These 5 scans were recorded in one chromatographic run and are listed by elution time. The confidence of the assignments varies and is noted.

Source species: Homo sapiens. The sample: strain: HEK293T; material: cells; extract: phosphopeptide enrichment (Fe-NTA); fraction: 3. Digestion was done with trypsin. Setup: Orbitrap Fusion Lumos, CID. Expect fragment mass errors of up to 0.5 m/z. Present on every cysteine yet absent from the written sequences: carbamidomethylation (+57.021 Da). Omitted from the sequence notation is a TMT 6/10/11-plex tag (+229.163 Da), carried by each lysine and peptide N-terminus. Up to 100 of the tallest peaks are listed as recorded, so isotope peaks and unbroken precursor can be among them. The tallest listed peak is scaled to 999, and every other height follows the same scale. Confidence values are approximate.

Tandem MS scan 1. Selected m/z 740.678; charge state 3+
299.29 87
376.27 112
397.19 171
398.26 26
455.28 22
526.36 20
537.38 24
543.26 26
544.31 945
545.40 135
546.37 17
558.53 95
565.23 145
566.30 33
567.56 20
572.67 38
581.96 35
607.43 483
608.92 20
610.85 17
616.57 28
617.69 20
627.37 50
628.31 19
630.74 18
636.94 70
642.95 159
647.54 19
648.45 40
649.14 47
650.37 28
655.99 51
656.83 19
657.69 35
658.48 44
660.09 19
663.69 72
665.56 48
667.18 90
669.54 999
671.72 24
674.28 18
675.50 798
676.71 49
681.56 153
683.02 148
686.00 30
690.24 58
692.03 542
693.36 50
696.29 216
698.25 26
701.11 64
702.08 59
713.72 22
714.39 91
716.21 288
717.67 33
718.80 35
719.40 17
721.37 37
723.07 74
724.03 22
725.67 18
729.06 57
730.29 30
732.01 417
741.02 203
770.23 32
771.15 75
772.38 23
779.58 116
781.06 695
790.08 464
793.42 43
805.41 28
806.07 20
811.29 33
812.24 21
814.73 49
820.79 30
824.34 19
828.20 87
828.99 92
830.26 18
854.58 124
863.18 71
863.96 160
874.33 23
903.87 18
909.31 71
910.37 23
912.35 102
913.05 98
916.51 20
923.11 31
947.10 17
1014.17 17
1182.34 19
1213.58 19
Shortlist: {"S[Phospho]PAPGAPTRS[Phospho]PST[Phospho]PAK": "90%", "S[Phospho]PAPGAPTRS[Phospho]PS[Phospho]TPAK": "5%"}
Modified residues: phosphorylation on S1, phosphorylation on S10 and phosphorylation on T13
Precursor neutral mass: 2219.012 Da
Fragment ions (first sequence): 376.27 is y1, 397.19 is b1, 398.26 is b1 iso1, 526.36 is y3-H2O, 544.31 is y3, 545.40 is y3 iso1, 565.23 is b3, 566.30 is b3 iso1, 607.43 is b10-H3PO4(2+), 627.37 is y4-H3PO4, 628.31 is y4-H3PO4 iso1, 655.99 is b11-H3PO4(2+), 667.18 is y9(2+) or y10-H3PO4(2+), 696.29 is b11-NH3(2+) or b11-H2O(2+), 714.39 is y5-H3PO4, 716.21 is y10(2+), 790.08 is b13-H3PO4(2+), 828.20 is y13(2+), 863.96 is y14(2+), 912.35 is y15(2+), 1213.58 is b10-H3PO4

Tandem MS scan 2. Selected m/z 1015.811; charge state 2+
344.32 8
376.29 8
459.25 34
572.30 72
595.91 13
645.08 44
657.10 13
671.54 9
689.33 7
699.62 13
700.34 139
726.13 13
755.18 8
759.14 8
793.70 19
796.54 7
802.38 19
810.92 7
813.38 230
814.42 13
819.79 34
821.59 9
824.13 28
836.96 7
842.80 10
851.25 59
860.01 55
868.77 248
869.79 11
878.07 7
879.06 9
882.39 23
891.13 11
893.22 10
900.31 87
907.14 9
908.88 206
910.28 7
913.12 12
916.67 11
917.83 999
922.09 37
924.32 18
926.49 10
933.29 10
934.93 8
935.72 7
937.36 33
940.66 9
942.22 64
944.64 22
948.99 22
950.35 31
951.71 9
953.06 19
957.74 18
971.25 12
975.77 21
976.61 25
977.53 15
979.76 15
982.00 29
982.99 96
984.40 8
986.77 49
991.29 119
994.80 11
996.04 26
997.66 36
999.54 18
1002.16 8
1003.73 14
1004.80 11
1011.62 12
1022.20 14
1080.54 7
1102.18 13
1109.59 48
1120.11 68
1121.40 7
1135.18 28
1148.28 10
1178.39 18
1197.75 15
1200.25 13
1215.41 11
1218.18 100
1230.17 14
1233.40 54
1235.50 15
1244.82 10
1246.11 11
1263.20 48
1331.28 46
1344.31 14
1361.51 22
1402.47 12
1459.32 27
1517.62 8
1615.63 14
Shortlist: {"NDLQLS[Phospho]ES[Phospho]GS[Phospho]DS[Phospho]DD": "98%"}
Modified residues: phosphorylation on S6, phosphorylation on S8, phosphorylation on S10 and phosphorylation on S12
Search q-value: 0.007
Precursor neutral mass: 2029.607 Da
Fragment ions: 459.25 is b2, 572.30 is b3, 657.10 is y6-H3PO4, 700.34 is b4, 813.38 is b5, 814.42 is b5 iso1, 824.13 is y7-H3PO4, 882.39 is b6-H3PO4, 922.09 is y7, 1109.59 is b7, 1120.11 is y9-H3PO4, 1218.18 is y9, 1233.40 is y10-H3PO4, 1235.50 is b9-H3PO4, 1331.28 is y10, 1361.51 is y11-H3PO4, 1459.32 is y11

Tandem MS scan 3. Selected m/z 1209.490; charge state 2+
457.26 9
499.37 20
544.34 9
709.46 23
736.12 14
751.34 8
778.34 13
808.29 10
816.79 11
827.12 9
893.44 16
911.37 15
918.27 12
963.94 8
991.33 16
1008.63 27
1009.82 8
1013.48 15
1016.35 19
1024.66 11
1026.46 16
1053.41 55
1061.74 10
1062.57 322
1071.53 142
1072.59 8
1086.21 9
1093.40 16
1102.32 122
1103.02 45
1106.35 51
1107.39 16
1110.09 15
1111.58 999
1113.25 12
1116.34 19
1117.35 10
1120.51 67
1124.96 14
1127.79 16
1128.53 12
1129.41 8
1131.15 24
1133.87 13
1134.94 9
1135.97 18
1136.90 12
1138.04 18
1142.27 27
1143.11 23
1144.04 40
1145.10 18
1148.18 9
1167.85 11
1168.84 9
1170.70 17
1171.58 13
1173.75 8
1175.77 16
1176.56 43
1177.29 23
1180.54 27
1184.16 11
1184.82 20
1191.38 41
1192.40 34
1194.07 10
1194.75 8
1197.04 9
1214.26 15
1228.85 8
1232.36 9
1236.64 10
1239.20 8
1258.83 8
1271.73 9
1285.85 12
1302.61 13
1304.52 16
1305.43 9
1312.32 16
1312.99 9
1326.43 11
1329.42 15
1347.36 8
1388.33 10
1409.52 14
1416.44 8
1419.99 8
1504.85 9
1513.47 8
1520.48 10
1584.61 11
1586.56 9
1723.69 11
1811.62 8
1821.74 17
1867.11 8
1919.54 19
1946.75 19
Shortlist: {"LRPIS[Phospho]DDS[Phospho]ES[Phospho]IEESDTR": "65%", "LRPIS[Phospho]DDS[Phospho]ESIEES[Phospho]DTR": "30%", "LRPIS[Phospho]DDS[Phospho]ESIEESDT[Phospho]R": "5%"}
Precursor neutral mass: 2416.965 Da
Fragment ions (first sequence): 709.46 is b4, 1008.63 is b7-H3PO4, 1009.82 is b7-H3PO4 iso1, 1071.53 is b15(2+), 1106.35 is b7, 1107.39 is b7 iso1, 1304.52 is b9-H3PO4, 1305.43 is b9-H3PO4 iso1, 1329.42 is y11-H3PO4, 1584.61 is b11-H3PO4

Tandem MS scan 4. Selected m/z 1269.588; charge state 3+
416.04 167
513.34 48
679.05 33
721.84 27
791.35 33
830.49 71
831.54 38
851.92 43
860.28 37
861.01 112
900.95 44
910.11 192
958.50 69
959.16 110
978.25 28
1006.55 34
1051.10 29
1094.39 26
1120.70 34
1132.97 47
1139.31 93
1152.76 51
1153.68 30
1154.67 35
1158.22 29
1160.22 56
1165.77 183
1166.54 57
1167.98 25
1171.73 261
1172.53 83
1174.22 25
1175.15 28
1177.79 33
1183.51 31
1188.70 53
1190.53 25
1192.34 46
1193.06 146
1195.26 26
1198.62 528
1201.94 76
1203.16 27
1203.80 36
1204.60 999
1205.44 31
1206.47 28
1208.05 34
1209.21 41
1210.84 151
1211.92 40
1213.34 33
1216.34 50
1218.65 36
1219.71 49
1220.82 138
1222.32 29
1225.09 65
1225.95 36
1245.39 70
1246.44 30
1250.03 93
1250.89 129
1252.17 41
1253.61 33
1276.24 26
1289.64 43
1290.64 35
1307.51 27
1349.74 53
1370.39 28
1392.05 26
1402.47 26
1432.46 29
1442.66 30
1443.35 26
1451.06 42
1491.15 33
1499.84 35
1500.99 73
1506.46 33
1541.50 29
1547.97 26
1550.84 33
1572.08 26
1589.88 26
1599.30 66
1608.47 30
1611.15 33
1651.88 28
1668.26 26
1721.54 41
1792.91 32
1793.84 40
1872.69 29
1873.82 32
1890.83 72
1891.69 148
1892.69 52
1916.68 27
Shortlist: {"TLS[Phospho]PTPASATAPTSQGIPTS[Phospho]DEES[Phospho]T[Phospho]PKK": "30%", "TLSPT[Phospho]PASATAPTSQGIPT[Phospho]S[Phospho]DEEST[Phospho]PKK": "5%"}
Precursor neutral mass: 3805.742 Da
Fragment ions (first sequence): 416.04 is y3(2+), 513.34 is b3-H3PO4, 791.35 is b5-H2O, 830.49 is y3, 831.54 is y3 iso1, 861.01 is b15(2+), 910.11 is y11-H3PO4(2+), 959.16 is y11(2+), 1193.06 is y16-H2O(2+), 1218.65 is b10-H2O, 1250.89 is y17(2+) or b22(2+), 1349.74 is b24-H3PO4(2+), 1499.84 is y23(2+), 1792.91 is b17-H3PO4, 1793.84 is b17-H3PO4 iso1, 1890.83 is b17, 1916.68 is y11

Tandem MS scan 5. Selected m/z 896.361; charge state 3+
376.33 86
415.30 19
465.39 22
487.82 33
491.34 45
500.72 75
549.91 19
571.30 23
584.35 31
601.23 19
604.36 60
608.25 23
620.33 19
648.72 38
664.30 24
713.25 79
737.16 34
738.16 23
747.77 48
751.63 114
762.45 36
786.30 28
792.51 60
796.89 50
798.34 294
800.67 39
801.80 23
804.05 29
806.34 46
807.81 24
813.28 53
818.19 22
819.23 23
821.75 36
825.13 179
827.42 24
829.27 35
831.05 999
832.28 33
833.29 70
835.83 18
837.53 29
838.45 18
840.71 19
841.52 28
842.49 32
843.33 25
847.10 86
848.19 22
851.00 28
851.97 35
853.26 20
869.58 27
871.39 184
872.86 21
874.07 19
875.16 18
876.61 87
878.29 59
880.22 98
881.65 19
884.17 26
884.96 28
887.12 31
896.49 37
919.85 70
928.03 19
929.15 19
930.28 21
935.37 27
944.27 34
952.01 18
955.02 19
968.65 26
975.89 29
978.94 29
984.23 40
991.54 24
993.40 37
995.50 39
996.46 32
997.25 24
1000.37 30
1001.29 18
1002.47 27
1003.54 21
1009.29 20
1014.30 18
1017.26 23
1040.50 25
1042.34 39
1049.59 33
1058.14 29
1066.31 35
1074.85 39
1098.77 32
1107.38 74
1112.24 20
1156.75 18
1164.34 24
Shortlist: {"ATSS[Phospho]HFSAS[Phospho]EES[Phospho]MDFLDK": "35%", "ATS[Phospho]SHFSAS[Phospho]EES[Phospho]MDFLDK": "30%", "ATSSHFS[Phospho]AS[Phospho]EES[Phospho]MDFLDK": "15%", "AT[Phospho]SSHFSAS[Phospho]EES[Phospho]MDFLDK": "10%"}
Precursor neutral mass: 2686.061 Da
Fragment ions (first sequence): 376.33 is y1, 491.34 is y2, 584.35 is b9-H3PO4(2+), 604.36 is y3, 751.63 is y4, 796.89 is b12-H3PO4(2+), 831.05 is y11(2+), 842.49 is b6-H3PO4, 919.85 is b14-H3PO4(2+), 993.40 is b15-H3PO4(2+)